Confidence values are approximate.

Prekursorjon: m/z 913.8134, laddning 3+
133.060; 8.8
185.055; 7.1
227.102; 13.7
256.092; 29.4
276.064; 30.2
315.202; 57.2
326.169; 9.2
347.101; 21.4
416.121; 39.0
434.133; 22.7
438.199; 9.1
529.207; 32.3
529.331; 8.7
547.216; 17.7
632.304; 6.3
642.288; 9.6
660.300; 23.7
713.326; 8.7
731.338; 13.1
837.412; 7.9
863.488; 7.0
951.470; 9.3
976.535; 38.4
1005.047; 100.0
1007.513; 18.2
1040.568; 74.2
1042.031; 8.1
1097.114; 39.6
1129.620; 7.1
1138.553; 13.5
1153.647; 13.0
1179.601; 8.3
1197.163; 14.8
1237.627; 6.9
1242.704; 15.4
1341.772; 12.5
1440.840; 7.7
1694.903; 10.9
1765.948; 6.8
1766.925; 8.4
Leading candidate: DC[Carbamidomethyl]ASLLAGPEGLDVVLETVRDTLPAK, probability 0.99
Mass error: +0.8 ppm
Cleavages seen: 14 of 25
Precursor neutral mass: 2738.418 Da
Assigned peaks: 227.10 -> internal PE, 276.06 -> b2, 315.20 -> y3, 347.10 -> b3, 416.12 -> b4-H2O, 434.13 -> b4, 529.21 -> b5-H2O, 529.33 -> y5, 547.22 -> b5, 632.30 -> a6, 642.29 -> b6-H2O, 660.30 -> b6, 713.33 -> b7-H2O, 731.34 -> b7, 863.49 -> y16²⁺, 976.54 -> y18²⁺, 1005.05 -> y19²⁺, 1040.57 -> y20²⁺, 1097.11 -> y21²⁺, 1129.62 -> y10, 1153.65 -> y22²⁺, 1197.16 -> y23²⁺, 1242.70 -> y11, 1341.77 -> y12, 1440.84 -> y13
Likely also present: TGTAGYIASFPIPEVVMGINAFETGAK, charge 3, m/z 914.47; its peaks: 837.41 -> y8, 1007.51 -> y10, 1138.55 -> y11, 1179.60 -> b12, 1237.63 -> y12

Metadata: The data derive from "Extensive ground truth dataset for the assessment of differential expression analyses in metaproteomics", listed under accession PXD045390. Digestion of the proteins employed trypsin. MS2 spectra: HCD, acquired on Orbitrap Exploris 480.